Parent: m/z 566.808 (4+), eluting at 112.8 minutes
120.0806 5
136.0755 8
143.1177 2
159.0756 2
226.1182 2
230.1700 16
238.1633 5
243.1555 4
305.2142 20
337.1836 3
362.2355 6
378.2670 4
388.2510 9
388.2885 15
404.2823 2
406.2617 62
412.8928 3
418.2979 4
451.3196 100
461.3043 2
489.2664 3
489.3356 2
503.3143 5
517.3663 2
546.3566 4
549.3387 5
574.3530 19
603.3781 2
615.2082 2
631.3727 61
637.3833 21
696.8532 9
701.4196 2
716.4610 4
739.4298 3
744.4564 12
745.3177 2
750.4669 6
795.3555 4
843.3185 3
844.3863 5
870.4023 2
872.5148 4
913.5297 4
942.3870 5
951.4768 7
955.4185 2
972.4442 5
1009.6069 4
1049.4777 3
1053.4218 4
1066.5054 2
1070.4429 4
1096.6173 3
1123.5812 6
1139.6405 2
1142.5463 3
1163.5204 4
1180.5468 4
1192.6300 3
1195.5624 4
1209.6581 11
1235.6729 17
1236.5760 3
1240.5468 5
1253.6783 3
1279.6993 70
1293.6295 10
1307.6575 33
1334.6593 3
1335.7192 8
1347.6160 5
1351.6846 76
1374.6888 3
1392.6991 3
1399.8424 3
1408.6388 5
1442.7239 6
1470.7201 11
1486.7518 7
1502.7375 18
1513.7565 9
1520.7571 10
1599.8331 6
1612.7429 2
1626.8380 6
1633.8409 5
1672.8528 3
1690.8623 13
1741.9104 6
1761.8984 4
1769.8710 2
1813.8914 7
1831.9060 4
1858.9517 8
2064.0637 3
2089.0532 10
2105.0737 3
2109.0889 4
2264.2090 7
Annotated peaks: 451.3196 is y1+ | 637.3833 is y3+ | 750.4669 is y4+ | 913.5297 is y5+ | 1066.5054 is y6+ | 1180.5468 is y7+ | 1293.6295 is y8+ | 1392.6991 is y9+ | 696.8532 is y9++ | 1520.7571 is y10+ | 1633.8409 is y11+ | 1690.8623 is y12+ | 1761.8984 is y13+ | 1858.9517 is y14+ | 406.2617 is b1+ | 503.3143 is b2+ | 574.3530 is b3+ | 631.3727 is b4+ | 744.4564 is b5+ | 872.5148 is b6+ | 1351.6846 is b10+ | 1813.8914 is b14+ | 1049.4777 is y6-NH3+ | 1163.5204 is y7-NH3+ | 1374.6888 is y9-H2O+ | 1502.7375 is y10-H2O+ | 1672.8528 is y12-H2O+ | 1334.6593 is b10-NH3+ | 378.2670 is a1+ | 546.3566 is a3+ | 603.3781 is a4+ | 716.4610 is a5+ | 2264.2090 is precursor+ | 226.1182 is int. PAG | 136.0755 is Y immonium | 305.2142 is intact tag
Candidates, best first:
1) (tmtpro)-TPAGLQVLNDYLADK(tmtpro), carrying a calcium ion in place of two protons (+37.947 Da) at an undetermined site (confidence 90%)
Neutral mass: 2263.203 Da

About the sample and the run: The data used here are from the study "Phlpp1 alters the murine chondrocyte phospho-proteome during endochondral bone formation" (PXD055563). Sample source (organism): Mus musculus. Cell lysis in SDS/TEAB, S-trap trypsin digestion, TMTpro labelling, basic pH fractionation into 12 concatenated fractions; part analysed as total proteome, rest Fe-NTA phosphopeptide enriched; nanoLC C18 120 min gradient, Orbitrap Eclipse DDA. Conditions of this sample: material: chondrocytes; extract: total protein (unenriched); fraction: 10. Protein digestion was performed with trypsin.